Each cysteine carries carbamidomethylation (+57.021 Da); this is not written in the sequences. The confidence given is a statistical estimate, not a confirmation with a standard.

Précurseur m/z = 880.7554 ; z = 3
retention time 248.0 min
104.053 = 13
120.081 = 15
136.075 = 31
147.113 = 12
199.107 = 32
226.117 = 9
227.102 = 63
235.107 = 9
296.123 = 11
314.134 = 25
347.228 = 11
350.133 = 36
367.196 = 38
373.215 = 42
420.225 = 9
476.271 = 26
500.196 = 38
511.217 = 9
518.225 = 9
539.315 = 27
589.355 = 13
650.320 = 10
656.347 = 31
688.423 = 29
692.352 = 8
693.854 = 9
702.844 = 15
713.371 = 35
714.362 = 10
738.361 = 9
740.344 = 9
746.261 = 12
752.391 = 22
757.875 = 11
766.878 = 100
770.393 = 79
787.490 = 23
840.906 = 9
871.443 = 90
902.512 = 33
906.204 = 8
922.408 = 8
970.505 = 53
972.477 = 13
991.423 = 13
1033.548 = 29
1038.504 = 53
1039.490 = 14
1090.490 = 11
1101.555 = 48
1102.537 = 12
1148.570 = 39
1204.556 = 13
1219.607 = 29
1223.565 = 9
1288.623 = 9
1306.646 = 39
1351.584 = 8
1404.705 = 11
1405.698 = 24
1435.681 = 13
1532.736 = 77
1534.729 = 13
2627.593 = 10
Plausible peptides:
1. YADISVSEGSVPESADMDVVLESLK | 99%
Modifications: none
Theoretical neutral mass: 2639.2524 Da
Precursor mass error: -3.0 ppm
Intensity explained: 44%
Cleavages seen: 16 of 24
Protein's organism: Homo sapiens
Observed mass: 2639.244 Da
Order not shown by the fragments: Y1-A2, I4-G9, S10-V11, S23-L24
Peak labels: immonium M (104.05), immonium Y (136.08), y_1 (147.11), b_2 (235.11), int. PES-H2O (296.12), int. PES (314.13), y_3 (347.23), b_3 (350.13), y_4 (476.27), int. PESAD (500.20), y_5 (589.36), y_6 (688.42), y_14-H2O²⁺ (757.88), y_14²⁺ (766.88), y_7 (787.49), y_8 (902.51), b_9 (922.41), b_10-H2O (991.42), y_9 (1033.55), b_11-H2O (1090.49), y_10 (1148.57), y_11 (1219.61), y_12-H2O (1288.62), y_12 (1306.65), y_13 (1435.68), y_14 (1532.74)

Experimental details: This one is from Homo sapiens. The sample: fraction: 04. Note that fragmentation was by HCD.